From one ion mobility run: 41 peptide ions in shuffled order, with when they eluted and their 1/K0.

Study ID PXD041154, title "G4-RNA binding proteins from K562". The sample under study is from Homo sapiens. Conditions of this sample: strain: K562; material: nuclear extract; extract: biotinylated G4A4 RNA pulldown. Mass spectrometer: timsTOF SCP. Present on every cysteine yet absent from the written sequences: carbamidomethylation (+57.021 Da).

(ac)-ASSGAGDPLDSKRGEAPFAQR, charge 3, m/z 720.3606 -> 1/K0 0.940, RT 20.5 min
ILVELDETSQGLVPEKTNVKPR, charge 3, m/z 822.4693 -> 1/K0 1.048, RT 24.7 min
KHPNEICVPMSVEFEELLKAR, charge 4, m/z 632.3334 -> 1/K0 0.906, RT 34.3 min
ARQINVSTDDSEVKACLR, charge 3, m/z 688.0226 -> 1/K0 0.949, RT 17.2 min
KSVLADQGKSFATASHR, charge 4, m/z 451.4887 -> 1/K0 0.771, RT 12.9 min
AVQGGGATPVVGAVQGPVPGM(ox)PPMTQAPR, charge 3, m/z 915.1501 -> 1/K0 1.124, RT 25.5 min
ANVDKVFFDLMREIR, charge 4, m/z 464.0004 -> 1/K0 0.774, RT 41.5 min
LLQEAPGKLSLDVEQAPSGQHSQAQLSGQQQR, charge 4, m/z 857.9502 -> 1/K0 1.037, RT 22.4 min
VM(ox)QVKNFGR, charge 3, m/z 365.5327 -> 1/K0 0.723, RT 10.7 min
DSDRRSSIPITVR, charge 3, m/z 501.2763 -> 1/K0 0.785, RT 15.4 min
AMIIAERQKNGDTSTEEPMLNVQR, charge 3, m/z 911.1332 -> 1/K0 1.005, RT 20.6 min
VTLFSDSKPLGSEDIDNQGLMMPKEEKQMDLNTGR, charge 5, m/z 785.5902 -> 1/K0 1.004, RT 29.5 min
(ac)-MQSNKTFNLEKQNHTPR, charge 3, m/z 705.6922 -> 1/K0 0.949, RT 16.0 min
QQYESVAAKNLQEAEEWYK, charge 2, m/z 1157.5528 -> 1/K0 1.242, RT 30.9 min
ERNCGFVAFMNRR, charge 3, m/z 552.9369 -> 1/K0 0.839, RT 21.6 min
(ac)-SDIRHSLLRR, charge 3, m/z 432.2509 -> 1/K0 0.727, RT 16.5 min
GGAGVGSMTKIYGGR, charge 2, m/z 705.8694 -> 1/K0 0.986, RT 18.1 min
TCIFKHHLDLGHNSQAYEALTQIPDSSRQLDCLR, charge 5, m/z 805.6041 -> 1/K0 1.050, RT 29.3 min
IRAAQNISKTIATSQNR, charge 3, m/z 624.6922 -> 1/K0 0.902, RT 13.9 min
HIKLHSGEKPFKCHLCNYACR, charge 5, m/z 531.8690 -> 1/K0 0.863, RT 13.0 min
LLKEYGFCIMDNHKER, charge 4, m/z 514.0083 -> 1/K0 0.784, RT 21.5 min
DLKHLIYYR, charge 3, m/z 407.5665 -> 1/K0 0.764, RT 23.8 min
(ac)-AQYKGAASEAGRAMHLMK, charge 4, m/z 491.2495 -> 1/K0 0.756, RT 24.0 min
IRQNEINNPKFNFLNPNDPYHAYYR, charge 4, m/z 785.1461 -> 1/K0 0.992, RT 26.9 min
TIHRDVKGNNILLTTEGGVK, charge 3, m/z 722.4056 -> 1/K0 0.916, RT 20.0 min
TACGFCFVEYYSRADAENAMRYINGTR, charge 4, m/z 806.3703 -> 1/K0 0.993, RT 39.5 min
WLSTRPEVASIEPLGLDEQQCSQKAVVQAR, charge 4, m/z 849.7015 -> 1/K0 1.073, RT 28.7 min
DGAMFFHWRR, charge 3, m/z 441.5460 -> 1/K0 0.712, RT 26.6 min
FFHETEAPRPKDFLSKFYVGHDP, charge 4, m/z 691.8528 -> 1/K0 0.940, RT 29.0 min
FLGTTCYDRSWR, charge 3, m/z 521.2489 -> 1/K0 0.806, RT 22.7 min
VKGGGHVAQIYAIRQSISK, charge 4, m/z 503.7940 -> 1/K0 0.815, RT 17.9 min
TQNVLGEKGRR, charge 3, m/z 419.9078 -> 1/K0 0.701, RT 7.2 min
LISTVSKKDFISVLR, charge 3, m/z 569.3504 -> 1/K0 0.877, RT 25.3 min
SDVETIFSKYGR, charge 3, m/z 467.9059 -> 1/K0 0.768, RT 26.7 min
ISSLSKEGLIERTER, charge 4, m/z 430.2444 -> 1/K0 0.771, RT 16.8 min
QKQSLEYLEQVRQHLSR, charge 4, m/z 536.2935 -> 1/K0 0.792, RT 24.1 min
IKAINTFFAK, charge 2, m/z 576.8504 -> 1/K0 0.911, RT 23.9 min
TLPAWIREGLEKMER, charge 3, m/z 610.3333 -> 1/K0 0.856, RT 36.2 min
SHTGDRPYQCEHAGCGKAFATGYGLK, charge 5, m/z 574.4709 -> 1/K0 0.870, RT 15.3 min
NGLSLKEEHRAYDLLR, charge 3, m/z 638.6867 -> 1/K0 0.924, RT 21.1 min
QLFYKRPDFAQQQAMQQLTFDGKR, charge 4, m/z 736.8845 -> 1/K0 0.968, RT 26.3 min